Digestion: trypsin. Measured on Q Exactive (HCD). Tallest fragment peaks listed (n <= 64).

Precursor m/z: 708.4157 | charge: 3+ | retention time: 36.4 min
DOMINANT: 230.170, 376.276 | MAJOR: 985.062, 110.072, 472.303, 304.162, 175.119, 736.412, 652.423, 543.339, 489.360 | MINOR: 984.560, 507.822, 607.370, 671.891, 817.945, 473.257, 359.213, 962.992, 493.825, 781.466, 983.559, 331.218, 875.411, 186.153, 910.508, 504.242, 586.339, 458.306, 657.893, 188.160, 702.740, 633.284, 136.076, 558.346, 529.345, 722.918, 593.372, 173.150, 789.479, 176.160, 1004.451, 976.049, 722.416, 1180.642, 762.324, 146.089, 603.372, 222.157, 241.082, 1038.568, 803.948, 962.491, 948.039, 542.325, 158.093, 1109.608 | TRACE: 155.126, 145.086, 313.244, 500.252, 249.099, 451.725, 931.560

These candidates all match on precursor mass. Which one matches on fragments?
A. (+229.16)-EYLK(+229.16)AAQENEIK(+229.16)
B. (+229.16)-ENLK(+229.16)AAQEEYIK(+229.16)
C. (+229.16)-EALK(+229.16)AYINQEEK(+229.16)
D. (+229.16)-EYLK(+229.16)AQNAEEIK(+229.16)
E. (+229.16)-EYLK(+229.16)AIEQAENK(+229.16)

Option B: (+229.16)-ENLK(+229.16)AAQEEYIK(+229.16). The number of matched b and y ions is 4 for A, 18 for B, 3 for C, 4 for D and 2 for E.

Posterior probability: 0.99
Peak labels: 136.076 (Y immonium); 230.170 (cleaved tag); 331.218 (a1); 359.213 (b1); 376.276 (y1); 472.303 (b4²⁺); 473.257 (b2); 489.360 (y2); 507.822 (b5²⁺); 543.339 (b6²⁺); 558.346 (a3); 586.339 (b3); 607.370 (b7²⁺); 652.423 (y3); 671.891 (b8²⁺); 702.740 (parent-NH3³⁺); 736.412 (b9²⁺); 781.466 (y4); 817.945 (b10²⁺); 910.508 (y5); 1038.568 (y6); 1109.608 (y7); 1180.642 (y8)